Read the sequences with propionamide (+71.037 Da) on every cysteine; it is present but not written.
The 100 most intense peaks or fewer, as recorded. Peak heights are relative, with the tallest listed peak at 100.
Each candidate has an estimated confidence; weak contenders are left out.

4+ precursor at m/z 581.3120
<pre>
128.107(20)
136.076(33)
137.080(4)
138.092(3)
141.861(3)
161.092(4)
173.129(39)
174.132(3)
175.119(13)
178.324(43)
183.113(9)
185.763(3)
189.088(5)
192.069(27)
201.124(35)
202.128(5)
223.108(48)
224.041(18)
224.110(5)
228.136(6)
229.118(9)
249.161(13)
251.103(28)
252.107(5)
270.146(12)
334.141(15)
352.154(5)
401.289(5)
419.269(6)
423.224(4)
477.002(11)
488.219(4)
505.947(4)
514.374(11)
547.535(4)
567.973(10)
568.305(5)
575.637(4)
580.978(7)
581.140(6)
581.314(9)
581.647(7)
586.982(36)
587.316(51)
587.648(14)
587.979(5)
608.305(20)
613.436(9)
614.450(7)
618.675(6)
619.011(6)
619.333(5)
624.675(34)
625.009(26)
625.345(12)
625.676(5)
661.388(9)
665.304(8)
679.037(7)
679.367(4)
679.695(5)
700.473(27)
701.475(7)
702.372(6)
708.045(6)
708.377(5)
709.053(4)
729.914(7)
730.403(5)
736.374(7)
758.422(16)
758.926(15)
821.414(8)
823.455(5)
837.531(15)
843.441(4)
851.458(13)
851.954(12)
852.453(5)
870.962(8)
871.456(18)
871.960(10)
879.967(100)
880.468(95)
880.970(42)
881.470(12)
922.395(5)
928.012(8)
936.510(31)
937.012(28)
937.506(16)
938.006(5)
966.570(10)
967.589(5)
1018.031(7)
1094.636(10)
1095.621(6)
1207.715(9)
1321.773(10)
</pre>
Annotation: 879.967 [y16++] | 880.468 [y16++ isotope] | 587.316 [y16+++ isotope] | 223.108 [internal SY-CO] | 880.970 [y16++ 2nd isotope] | 173.129 [a2] | 586.982 [y16+++] | 201.124 [b2] | 624.675 [y17+++] | 136.076 [imm. Y] | 936.510 [y17++] | 937.012 [y17++ isotope] | 251.103 [internal SY] | 700.473 [y6] | 625.009 [y17+++ isotope] | 871.456 [y16-NH3++] | 758.422 [y13++] | 937.506 [y17++ 2nd isotope] | 758.926 [y13++ isotope] | 334.141 [internal TSY-H2O] | 837.531 [y7] | 587.648 [y16+++ 2nd isotope] | 175.119 [y1] | 851.458 [y15++] | 851.954 [y15++ isotope] | 625.345 [y17+++ 2nd isotope] | 881.470 [y16++ 3rd isotope] | 270.146 [b3-H2O] | 514.374 [y4] | 1321.773 [y11] | 1094.636 [y9] | 567.973 [y15+++] | 871.960 [y16-NH3++ isotope] | 966.570 [y8] | 661.388 [y11++] | 183.113 [b2-H2O] | 613.436 [y5] | 1207.715 [y10] | 581.314 [prec++++] | 870.962 [y16-H2O++] | 729.914 [y12++] | 1018.031 [b19++] | 701.475 [y6 isotope] | 679.037 [y18+++] | 228.136 [internal NL] | 708.045 [y19+++] | 419.269 [y7++] | 568.305 [y15+++ isotope] | 189.088 [internal TS] | 938.006 [y17++ 3rd isotope] | 708.377 [y19+++ isotope] | 401.289 [y3] | 587.979 [y16+++ 3rd isotope] | 352.154 [internal TSY] | 202.128 [b2 isotope] | 852.453 [y15++ 2nd isotope] | 224.110 [internal SY-CO isotope] | 625.676 [y17+++ 3rd isotope] | 252.107 [internal SY isotope] | 679.367 [y18+++ isotope] | 161.092 [internal TS-CO] | 505.947 [y13+++] | 137.080 [imm. Y isotope] | 174.132 [a2 isotope]
Matches:
1. VTSYIGGEGHNLQEHSVILIR - 99%
PTMs: none | Monoisotopic mass: 2321.2128 Da | Explained intensity: 78% | Backbone bonds with an ion: 18 of 20 | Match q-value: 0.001 | Observed mass: 2321.219 Da | Specificity: one end was not made by the enzyme

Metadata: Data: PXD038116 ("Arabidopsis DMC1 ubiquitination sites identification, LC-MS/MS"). Experimental condition: organism: Arabidopsis thaliana; material: recombinant DMC1 protein purified from Escherichia coli; treatment: in vitro ubiquitination assay. Protease for the digest: trypsin. Acquired on Orbitrap Fusion Lumos.